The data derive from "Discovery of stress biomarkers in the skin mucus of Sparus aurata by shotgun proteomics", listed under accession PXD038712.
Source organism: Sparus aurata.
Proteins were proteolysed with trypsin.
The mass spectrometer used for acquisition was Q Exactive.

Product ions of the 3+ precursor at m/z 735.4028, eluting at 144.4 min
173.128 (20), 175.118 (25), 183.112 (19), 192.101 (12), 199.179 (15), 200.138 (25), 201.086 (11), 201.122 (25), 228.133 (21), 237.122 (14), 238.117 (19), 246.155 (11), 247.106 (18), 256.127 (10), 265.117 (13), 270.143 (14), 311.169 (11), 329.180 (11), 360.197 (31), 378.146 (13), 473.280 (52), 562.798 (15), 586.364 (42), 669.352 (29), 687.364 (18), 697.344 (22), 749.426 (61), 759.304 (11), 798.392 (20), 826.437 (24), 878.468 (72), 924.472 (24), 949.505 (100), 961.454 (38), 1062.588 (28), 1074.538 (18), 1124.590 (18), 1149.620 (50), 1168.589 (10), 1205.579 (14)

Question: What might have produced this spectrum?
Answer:
1) QVTITGSPASISLAEYLINAR (confidence 0.99)

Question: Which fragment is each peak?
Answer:
- VT-CO internal, 173.128
- y1, 175.118
- VT-H2O internal, 183.112
- a2, 200.138
- AE internal, 201.086
- VT internal, 201.122
- b2, 228.133
- SPA-H2O internal, 238.117
- y2, 246.155
- SPA internal, 256.127
- b3-H2O, 311.169
- b3, 329.180
- y3, 360.197
- y4, 473.280
- y5, 586.364
- b7-H2O, 669.352
- b7, 687.364
- y6, 749.426
- y7, 878.468
- b10-H2O, 924.472
- y8, 949.505
- y9, 1062.588
- b12-H2O, 1124.590
- y10, 1149.620

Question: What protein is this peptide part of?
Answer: Poly(rC) binding protein 2 (PCBP2, A0A671YCW4), residues 295 to 315.

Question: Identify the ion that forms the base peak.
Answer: Ion: y8. m/z: 949.505. Corresponds to the last 8 residues (AEYLINAR), charge 1+.

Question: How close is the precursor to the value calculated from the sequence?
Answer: Compared with the calculated m/z (735.4022), the error amounts to +0.8 ppm.

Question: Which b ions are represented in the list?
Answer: b2, b3 and b7.